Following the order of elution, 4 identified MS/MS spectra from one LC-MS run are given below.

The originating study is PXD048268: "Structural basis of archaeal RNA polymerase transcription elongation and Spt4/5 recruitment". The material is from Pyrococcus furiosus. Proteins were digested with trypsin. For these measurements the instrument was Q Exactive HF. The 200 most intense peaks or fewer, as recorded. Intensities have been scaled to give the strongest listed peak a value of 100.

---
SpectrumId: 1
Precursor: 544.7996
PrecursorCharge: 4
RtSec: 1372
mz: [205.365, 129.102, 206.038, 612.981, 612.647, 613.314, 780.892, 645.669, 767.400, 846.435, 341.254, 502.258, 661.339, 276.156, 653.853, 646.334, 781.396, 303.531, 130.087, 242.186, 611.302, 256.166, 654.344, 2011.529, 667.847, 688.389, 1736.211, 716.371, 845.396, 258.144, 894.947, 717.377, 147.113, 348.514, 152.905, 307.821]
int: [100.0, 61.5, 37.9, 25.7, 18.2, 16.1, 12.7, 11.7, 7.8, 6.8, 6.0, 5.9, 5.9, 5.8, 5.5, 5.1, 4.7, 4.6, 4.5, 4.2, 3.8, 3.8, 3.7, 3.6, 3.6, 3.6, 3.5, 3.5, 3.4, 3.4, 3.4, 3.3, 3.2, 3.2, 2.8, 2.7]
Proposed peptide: LKVPGREEEVRPGNIPEEK, 0.90
Explained peaks: {"129.102": "y1-H2O", "130.087": "y1-NH3", "147.113": "y1", "242.186": "b2", "258.144": "y2-H2O", "276.156": "y2", "341.254": "b3", "502.258": "y4", "612.647": "y16+++", "612.981": "y16+++ isotope", "613.314": "y16+++ 2nd isotope", "645.669": "y17+++"}

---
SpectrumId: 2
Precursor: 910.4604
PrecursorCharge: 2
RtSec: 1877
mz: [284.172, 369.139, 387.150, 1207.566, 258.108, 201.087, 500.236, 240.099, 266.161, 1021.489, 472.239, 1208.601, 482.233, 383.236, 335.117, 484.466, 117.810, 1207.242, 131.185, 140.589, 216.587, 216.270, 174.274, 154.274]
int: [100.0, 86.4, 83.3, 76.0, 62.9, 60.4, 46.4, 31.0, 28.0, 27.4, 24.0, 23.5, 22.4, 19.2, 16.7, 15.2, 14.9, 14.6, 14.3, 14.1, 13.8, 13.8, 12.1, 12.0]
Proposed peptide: EGAEIISVSTDTAYVHK, 0.90
Explained peaks: {"201.087": "internal AE", "240.099": "b3-H2O", "258.108": "b3", "266.161": "y2-H2O", "284.172": "y2", "369.139": "b4-H2O", "383.236": "y3", "387.150": "b4", "472.239": "a5", "482.233": "b5-H2O", "500.236": "b5", "1021.489": "y9"}

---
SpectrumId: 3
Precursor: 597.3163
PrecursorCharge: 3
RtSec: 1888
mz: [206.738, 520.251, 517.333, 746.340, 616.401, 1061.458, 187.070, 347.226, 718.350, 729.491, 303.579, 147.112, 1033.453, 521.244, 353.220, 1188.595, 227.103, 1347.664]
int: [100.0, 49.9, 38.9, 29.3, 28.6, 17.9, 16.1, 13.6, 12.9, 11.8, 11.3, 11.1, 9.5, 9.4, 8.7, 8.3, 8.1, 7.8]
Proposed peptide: AREYPEEGELVVATVK, 0.90
Explained peaks: {"147.112": "y1", "187.070": "internal EG", "227.103": "internal PE", "347.226": "y3", "517.333": "y5", "520.251": "b4", "616.401": "y6", "718.350": "a6", "729.491": "y7", "746.340": "b6", "1033.453": "a9", "1061.458": "b9"}

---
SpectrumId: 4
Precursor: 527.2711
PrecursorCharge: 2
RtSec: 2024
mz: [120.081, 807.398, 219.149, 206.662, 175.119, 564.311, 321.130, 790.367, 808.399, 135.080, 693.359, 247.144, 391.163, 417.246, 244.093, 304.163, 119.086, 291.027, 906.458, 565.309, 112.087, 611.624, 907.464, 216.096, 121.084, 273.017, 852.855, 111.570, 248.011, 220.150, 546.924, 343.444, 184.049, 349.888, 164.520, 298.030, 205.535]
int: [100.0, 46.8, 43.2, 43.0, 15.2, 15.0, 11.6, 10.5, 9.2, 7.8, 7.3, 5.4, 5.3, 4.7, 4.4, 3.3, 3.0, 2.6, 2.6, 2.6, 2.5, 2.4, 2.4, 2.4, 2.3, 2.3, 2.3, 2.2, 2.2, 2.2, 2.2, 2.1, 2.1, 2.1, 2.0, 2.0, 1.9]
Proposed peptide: FVNEFLER, 0.99
Explained peaks: {"112.087": "Imm-R-NH3", "120.081": "Imm-F", "121.084": "Imm-F isotope", "175.119": "y1", "216.096": "internal NE-CO", "219.149": "a2", "220.150": "a2 isotope", "244.093": "internal NE", "247.144": "b2", "304.163": "y2", "391.163": "internal NEF", "417.246": "y3", "564.311": "y4", "693.359": "y5", "790.367": "y6-NH3", "807.398": "y6", "808.399": "y6 isotope", "906.458": "y7", "907.464": "y7 isotope"}